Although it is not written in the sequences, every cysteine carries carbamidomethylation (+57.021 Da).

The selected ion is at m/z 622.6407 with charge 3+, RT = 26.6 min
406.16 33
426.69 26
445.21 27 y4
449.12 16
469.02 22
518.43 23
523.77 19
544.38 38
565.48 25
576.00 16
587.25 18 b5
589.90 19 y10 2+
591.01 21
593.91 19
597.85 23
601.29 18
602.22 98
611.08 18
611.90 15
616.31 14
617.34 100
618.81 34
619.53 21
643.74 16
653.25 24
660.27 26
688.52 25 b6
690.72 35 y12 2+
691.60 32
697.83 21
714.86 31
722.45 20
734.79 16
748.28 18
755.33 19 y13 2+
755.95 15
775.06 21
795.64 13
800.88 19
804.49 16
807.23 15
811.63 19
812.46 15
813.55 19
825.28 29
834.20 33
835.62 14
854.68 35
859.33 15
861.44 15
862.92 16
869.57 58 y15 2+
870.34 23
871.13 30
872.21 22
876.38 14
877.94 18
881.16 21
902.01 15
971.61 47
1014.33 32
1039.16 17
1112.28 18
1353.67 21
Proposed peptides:
#1 KDIETTTM[Oxidation]SNFHAQVK (0.98)
Elemental formula: C79H128N22O28S; Calculated monoisotopic mass: 1864.8989 Da; Mass error: +0.7 ppm; Protein: Lysine-specific demethylase RSBN1L (RSBN1L, Q6PCB5); Protein's organism: Homo sapiens; Order taken from the database: D2-I3, T7-H12, A13-K16

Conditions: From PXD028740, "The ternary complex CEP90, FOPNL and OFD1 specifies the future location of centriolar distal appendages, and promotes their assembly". The sample was prepared from Homo sapiens. Recorded for this sample: strain: HEK293 Flp-In T-REx; material: centrosome-nucleus complexes; extract: streptavidin pull-down (BioID). Proteins were cut into peptides with trypsin. Peptides were fragmented with CID and the spectra were recorded on Orbitrap Fusion. Fragment m/z values are accurate only to about 0.5.